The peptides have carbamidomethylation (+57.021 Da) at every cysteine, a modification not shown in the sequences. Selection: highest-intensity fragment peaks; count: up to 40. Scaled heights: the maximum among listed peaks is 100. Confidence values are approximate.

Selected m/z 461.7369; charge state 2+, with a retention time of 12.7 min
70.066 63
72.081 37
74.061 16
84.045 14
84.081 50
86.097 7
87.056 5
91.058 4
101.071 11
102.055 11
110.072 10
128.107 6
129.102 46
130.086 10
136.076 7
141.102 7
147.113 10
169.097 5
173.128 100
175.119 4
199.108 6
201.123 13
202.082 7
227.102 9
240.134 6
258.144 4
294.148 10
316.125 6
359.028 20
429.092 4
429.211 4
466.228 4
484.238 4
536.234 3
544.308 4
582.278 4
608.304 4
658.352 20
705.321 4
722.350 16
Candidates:
* TVNSNIM[Oxidation]K | 0.99
Mods: oxidation on M7
Calculated monoisotopic mass: 921.4590 Da
Mass error: +0.3 ppm
Intensity explained: 63%
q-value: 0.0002
From protein: Uncharacterized protein (MEDL_62864, A0A8S3V8P7)
Protein positions: 83-90
Taxon: Mytilus edulis
Measured neutral mass: 921.459 Da
Stretches of unproven order: T1-V2, S4-I6
Fragment matches: 72.081 (immonium V) | 74.061 (a1) | 84.081 (immonium K-NH3) | 86.097 (immonium L/I) | 87.056 (immonium N) | 129.102 (y1-H2O) | 130.086 (y1-NH3) | 147.113 (y1) | 173.128 (a2) | 201.123 (b2) | 294.148 (y2) | 316.125 (int(NSN)) | 429.211 (int(NSNI)) | 544.308 (y5-CH4SO) | 608.304 (y5) | 658.352 (y6-CH4SO) | 705.321 (y6-NH3) | 722.350 (y6)

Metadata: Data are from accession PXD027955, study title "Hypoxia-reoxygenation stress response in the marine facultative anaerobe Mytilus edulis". The sample derives from Mytilus edulis. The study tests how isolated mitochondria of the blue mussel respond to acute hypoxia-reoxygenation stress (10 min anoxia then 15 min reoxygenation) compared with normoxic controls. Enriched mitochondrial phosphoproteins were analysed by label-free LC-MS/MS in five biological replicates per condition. The sample: material: digestive gland mitochondria; extract: phosphoprotein enrichment; treatment: normoxic control. The sample was digested using trypsin. MS/MS acquired on Q Exactive.